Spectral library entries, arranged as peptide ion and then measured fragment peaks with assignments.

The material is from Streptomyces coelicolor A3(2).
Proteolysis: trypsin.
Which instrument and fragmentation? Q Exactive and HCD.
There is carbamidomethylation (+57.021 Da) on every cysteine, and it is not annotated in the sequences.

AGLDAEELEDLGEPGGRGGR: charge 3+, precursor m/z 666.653
• 101.071 (rel. 9) (a2)
• 102.055 (rel. 18) (imm. E)
• 110.070 (rel. 8)
• 127.086 (rel. 7) (PG-28 internal)
• 129.065 (rel. 9) (b2)
• 129.101 (rel. 15)
• 136.075 (rel. 11)
• 141.065 (rel. 9)
• 143.117 (rel. 25) (GL-28 internal)
• 155.080 (rel. 13) (PG internal)
• 158.091 (rel. 8) (y1-17)
• 159.075 (rel. 15) (DA-28 internal)
• 169.132 (rel. 11)
• 171.111 (rel. 21) (GL internal)
• 173.091 (rel. 14) (AE-28 internal)
• 175.117 (rel. 15) (y1)
• 178.052 (rel. 10)
• 183.112 (rel. 13)
• 187.070 (rel. 22) (DA internal)
• 197.127 (rel. 19)
• 200.138 (rel. 11)
• 201.086 (rel. 18) (AE internal)
• 201.122 (rel. 11) (LD-28 internal)
• 213.086 (rel. 8)
• 215.138 (rel. 16)
• 225.122 (rel. 7)
• 229.116 (rel. 24) (LD internal)
• 241.079 (rel. 8) (EE-18 internal)
• 242.148 (rel. 11) (b3)
• 243.132 (rel. 10) (y5-17^2)
• 259.090 (rel. 15) (EE internal)
• 286.137 (rel. 22) (GLD internal)
• 289.158 (rel. 14) (y3)
• 315.127 (rel. 8)
• 320.167 (rel. 11) (y7-17^2)
• 328.680 (rel. 77) (y7^2)
• 357.174 (rel. 19) (b4)
• 358.157 (rel. 11) (LED internal)
• 383.190 (rel. 7)
• 421.711 (rel. 11) (y9^2)
• 445.152 (rel. 8) (DAEE internal)
• 478.254 (rel. 100) (y10^2)
• 500.253 (rel. 16)
• 535.768 (rel. 18) (y11^2)
• 542.275 (rel. 11) (y6-17)
• 596.323 (rel. 11)
• 600.288 (rel. 26) (y12^2)
• 614.333 (rel. 8)
• 639.329 (rel. 44) (y7-17)
• 656.355 (rel. 32) (y7)
• 656.828 (rel. 49) (y13^2)
• 712.345 (rel. 11) (y14-18^2)
• 712.841 (rel. 13) (y14-17^2)
• 721.349 (rel. 38) (y14^2)
• 776.867 (rel. 10) (y15-18^2)
• 785.872 (rel. 33) (y15^2)
• 789.434 (rel. 8)
• 799.398 (rel. 8)
• 804.431 (rel. 19)
• 821.387 (rel. 45) (y16^2)
• 825.381 (rel. 13)
• 842.408 (rel. 7) (y9)
• 878.902 (rel. 38) (y17^2)
• 1053.492 (rel. 8) (y11-17)
Reliability: confident, 99%

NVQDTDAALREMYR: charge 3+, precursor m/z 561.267
• 101.071 (rel. 21) (imm. Q)
• 102.054 (rel. 7) (imm. E)
• 110.071 (rel. 74)
• 112.086 (rel. 25) (imm. R-17)
• 115.049 (rel. 11)
• 115.086 (rel. 22)
• 116.070 (rel. 19)
• 120.080 (rel. 31)
• 123.080 (rel. 10)
• 124.075 (rel. 7)
• 127.086 (rel. 42)
• 129.101 (rel. 77)
• 130.085 (rel. 9)
• 136.074 (rel. 33) (imm. Y)
• 141.101 (rel. 75)
• 147.112 (rel. 8)
• 157.060 (rel. 23)
• 158.091 (rel. 19) (y1-17)
• 169.095 (rel. 49)
• 169.132 (rel. 10)
• 171.076 (rel. 7)
• 175.070 (rel. 11)
• 175.118 (rel. 83) (y1)
• 186.122 (rel. 100) (a2)
• 201.122 (rel. 48)
• 203.065 (rel. 30)
• 209.138 (rel. 7)
• 226.153 (rel. 9)
• 227.064 (rel. 8)
• 237.133 (rel. 21)
• 251.101 (rel. 7)
• 251.148 (rel. 9)
• 274.184 (rel. 11)
• 321.151 (rel. 10) (y2-17)
• 350.215 (rel. 8)
• 394.215 (rel. 8)
• 411.243 (rel. 9)
• 432.241 (rel. 10)
• 434.228 (rel. 7) (y6^2)
• 469.218 (rel. 20) (y3)
• 505.262 (rel. 76) (y8^2)
• 522.615 (rel. 8)
• 598.264 (rel. 9) (y4)
• 598.360 (rel. 9)
• 613.297 (rel. 28) (y10^2)
• 624.348 (rel. 31)
• 661.386 (rel. 8)
• 670.810 (rel. 8) (y11^2)
• 671.309 (rel. 9) (y11^2 13C)
• 698.868 (rel. 8)
• 701.892 (rel. 8)
• 706.417 (rel. 9)
• 726.337 (rel. 11) (y12-17^2)
• 726.833 (rel. 18) (y12-17^2 13C)
• 727.322 (rel. 11)
• 734.391 (rel. 25)
• 734.835 (rel. 38) (y12^2)
• 737.326 (rel. 12) (y5-17)
• 741.359 (rel. 24)
• 782.911 (rel. 53)
• 789.368 (rel. 19)
• 850.421 (rel. 8) (y6-17)
• 921.465 (rel. 8) (y7-17)
• 1093.560 (rel. 7)
Reliability: confident, 99%

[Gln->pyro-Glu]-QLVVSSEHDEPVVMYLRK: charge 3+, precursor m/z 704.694
• 102.055 (rel. 9) (imm. E)
• 110.071 (rel. 66) (imm. H)
• 129.064 (rel. 9)
• 129.101 (rel. 100) (y1-18)
• 130.086 (rel. 11) (y1-17)
• 136.075 (rel. 18) (imm. Y)
• 147.112 (rel. 9) (y1)
• 155.117 (rel. 6)
• 169.132 (rel. 18)
• 171.148 (rel. 17)
• 173.127 (rel. 25)
• 175.118 (rel. 20)
• 187.106 (rel. 6) (VS internal)
• 197.127 (rel. 33) (a2)
• 199.179 (rel. 22)
• 201.122 (rel. 14)
• 203.120 (rel. 5)
• 215.138 (rel. 20)
• 221.102 (rel. 5)
• 225.121 (rel. 10) (b2)
• 226.153 (rel. 6)
• 244.164 (rel. 5)
• 249.096 (rel. 5)
• 253.091 (rel. 23) (HD internal)
• 267.109 (rel. 16)
• 270.178 (rel. 6)
• 286.184 (rel. 5) (y2-17)
• 296.194 (rel. 17) (a3)
• 324.189 (rel. 24) (b3)
• 342.199 (rel. 6)
• 354.137 (rel. 5) (SEH internal)
• 364.123 (rel. 13) (EHD-18 internal)
• 382.131 (rel. 13) (EHD internal)
• 416.294 (rel. 11) (y3)
• 423.259 (rel. 5) (b4)
• 424.254 (rel. 5)
• 441.168 (rel. 9) (SSEH internal)
• 442.261 (rel. 12)
• 451.264 (rel. 12)
• 466.237 (rel. 19)
• 556.196 (rel. 16)
• 579.357 (rel. 32) (y4)
• 581.263 (rel. 6)
• 582.304 (rel. 18)
• 585.356 (rel. 13)
• 681.368 (rel. 15)
• 685.231 (rel. 21)
• 693.857 (rel. 13) (y11^2)
• 709.358 (rel. 9)
• 710.394 (rel. 44) (y5)
• 781.363 (rel. 5)
• 784.304 (rel. 11)
• 808.420 (rel. 13)
• 809.464 (rel. 43) (y6)
• 845.409 (rel. 24) (y14^2)
• 877.490 (rel. 6)
• 898.478 (rel. 15)
• 923.444 (rel. 13)
• 980.423 (rel. 6)
• 1005.587 (rel. 44) (y8)
• 1107.485 (rel. 23) (b10)
• 1134.616 (rel. 11) (y9)
• 1249.645 (rel. 17) (y10)
• 1303.601 (rel. 9) (b12)
Reliability: confident, 99%